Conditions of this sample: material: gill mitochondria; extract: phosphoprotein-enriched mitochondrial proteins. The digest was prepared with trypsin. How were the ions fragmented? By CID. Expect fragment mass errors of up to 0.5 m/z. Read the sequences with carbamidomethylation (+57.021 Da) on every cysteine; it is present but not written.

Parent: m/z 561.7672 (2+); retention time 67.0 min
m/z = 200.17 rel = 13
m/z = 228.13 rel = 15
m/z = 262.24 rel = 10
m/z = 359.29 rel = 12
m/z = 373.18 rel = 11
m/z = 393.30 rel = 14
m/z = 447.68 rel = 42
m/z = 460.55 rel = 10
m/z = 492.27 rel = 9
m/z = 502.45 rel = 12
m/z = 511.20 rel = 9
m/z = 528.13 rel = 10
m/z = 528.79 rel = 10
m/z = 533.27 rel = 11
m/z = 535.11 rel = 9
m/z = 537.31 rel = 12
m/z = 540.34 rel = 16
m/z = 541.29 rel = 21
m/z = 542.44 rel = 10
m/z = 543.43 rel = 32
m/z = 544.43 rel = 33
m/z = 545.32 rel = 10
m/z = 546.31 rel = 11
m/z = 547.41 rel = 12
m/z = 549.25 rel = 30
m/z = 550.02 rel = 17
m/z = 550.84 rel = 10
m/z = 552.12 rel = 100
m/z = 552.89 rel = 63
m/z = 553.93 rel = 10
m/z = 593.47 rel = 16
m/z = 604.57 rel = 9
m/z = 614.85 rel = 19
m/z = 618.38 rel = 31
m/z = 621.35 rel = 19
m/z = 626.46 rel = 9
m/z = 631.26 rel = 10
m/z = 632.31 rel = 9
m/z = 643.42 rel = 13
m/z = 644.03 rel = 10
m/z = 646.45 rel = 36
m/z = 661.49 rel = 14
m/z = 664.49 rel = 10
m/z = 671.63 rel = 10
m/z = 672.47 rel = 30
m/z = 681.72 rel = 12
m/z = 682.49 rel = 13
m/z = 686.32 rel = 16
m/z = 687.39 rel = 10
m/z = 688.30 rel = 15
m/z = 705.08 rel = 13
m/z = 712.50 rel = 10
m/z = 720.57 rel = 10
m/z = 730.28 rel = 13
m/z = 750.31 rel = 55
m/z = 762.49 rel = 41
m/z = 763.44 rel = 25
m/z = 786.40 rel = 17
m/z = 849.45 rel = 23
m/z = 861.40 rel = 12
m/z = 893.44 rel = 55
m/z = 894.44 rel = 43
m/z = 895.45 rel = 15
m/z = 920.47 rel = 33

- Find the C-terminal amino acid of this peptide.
  R (arginine).

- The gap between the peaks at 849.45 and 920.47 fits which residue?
  That is a gap of 71.02, so it matches alanine (A) (residue mass 71.04).

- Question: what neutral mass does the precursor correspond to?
  1121.520 Da. Working: subtract the proton mass 1.00728 from the m/z, then multiply by 2.

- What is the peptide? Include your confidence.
  AMAVEEVMSR
Posterior probability: 99%

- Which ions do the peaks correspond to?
  262.24 is y2, 373.18 is b4, 393.30 is y3, 492.27 is y4, 502.45 is b5, 621.35 is y5, 631.26 is b6, 730.28 is b7, 750.31 is y6, 849.45 is y7, 861.40 is b8, 920.47 is y8

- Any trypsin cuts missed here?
  Zero missed sites.

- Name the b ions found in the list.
  b4, b5, b6, b7 and b8.

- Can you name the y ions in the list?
  y2, y3, y4, y5, y6, y7 and y8.

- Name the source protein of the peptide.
  Vacuolar protein sorting-associated protein 13A (A0A8W8NVU0), residues 680 to 689; number of other genes with the same peptide: 3.